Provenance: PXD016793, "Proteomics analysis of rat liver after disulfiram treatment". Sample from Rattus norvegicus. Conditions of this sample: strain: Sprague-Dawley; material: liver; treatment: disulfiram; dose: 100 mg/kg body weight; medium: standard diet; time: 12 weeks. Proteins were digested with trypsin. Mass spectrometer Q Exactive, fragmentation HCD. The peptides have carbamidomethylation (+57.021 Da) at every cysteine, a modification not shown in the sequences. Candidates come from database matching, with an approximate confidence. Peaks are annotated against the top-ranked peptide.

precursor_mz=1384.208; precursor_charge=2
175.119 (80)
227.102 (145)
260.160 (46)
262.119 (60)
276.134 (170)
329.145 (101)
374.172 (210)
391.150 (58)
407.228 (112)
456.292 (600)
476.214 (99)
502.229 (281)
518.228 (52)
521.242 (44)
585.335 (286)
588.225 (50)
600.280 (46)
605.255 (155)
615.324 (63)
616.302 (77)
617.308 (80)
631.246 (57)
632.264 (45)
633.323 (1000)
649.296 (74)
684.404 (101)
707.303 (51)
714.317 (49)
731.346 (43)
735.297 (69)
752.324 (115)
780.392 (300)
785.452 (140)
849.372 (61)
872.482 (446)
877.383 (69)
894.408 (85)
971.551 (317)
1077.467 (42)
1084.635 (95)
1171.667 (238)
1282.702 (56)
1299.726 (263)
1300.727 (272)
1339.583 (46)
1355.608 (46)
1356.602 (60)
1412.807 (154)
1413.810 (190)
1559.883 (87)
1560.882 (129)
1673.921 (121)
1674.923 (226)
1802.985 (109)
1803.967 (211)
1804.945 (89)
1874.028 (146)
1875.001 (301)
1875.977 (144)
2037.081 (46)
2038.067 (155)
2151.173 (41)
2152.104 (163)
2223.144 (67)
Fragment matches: 175.119 (y1); 227.102 (internal EP); 262.119 (internal NF); 276.134 (internal FQ); 456.292 (y4); 585.335 (y5); 600.280 (b6-NH3); 617.308 (b6); 684.404 (y6); 714.317 (b7-NH3); 731.346 (b7); 785.452 (y7); 872.482 (y8); 877.383 (b8-NH3); 894.408 (b8); 971.551 (y9); 1077.467 (b10-NH3); 1084.635 (y10); 1171.667 (y11); 1282.702 (y12-NH3); 1299.726 (y12); 1300.727 (y12 13C); 1355.608 (b12); 1356.602 (b12 13C); 1412.807 (y13); 1413.810 (y13 13C); 1559.883 (y14); 1560.882 (y14 13C); 1673.921 (y15); 1674.923 (y15 13C); 2037.081 (y18)
Suggested sequence: VFQGNANYAENFIQSIVSTVEPALR, 0.99
Matched intensity: 51%
Neutral mass: 2766.401 Da
Order not shown by the fragments: V1-A6, A9-E10, P22-L24